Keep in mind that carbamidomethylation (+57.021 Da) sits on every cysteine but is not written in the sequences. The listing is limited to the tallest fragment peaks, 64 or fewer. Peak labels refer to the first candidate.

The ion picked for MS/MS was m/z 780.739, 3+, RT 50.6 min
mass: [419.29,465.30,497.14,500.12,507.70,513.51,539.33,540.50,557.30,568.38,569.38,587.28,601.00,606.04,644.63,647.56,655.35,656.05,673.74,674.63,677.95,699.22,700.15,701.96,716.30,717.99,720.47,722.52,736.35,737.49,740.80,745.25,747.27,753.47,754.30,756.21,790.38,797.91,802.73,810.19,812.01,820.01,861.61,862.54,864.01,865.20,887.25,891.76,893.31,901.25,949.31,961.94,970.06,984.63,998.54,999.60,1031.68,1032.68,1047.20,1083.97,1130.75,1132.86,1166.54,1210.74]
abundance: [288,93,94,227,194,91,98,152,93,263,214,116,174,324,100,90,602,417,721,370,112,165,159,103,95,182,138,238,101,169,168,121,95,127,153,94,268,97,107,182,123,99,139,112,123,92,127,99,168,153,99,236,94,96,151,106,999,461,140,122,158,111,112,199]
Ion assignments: 419.29 [y3]; 790.38 [y6]; 861.61 [y7]; 998.54 [y8]; 606.04 [y10^2]; 655.35 [y11^2]; 810.19 [y14^2]; 887.25 [y16^2]; 568.38 [b5]; 722.52 [b7]; 1031.68 [b10]; 1130.75 [b11]; 893.31 [b17^2]; 673.74 [b19^3]; 539.33 [y4-NH3]; 1210.74 [y10 or b12-NH3]; 999.60 [y8 isotope]; 1032.68 [b10 isotope]
Shortlist:
1) RQLGLPGPPDVPDHAAYHPFR: almost certain
Chemical formula: C107H158N32O28; Theoretical neutral mass: 2339.1923 Da; Matched intensity: 46%; Bonds covered: 10 of 20; Termini: one end was not made by the enzyme; Order not shown by the fragments: R1-L5, P6-G7, P8-D10, P12-D13, A16-Y17, F20-R21

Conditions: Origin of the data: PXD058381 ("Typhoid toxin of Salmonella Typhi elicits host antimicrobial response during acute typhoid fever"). The sample was obtained from Homo sapiens. Protease: trypsin. Note that the data were acquired on LTQ Orbitrap Elite with CID fragmentation. Fragment tolerance: 0.5 m/z.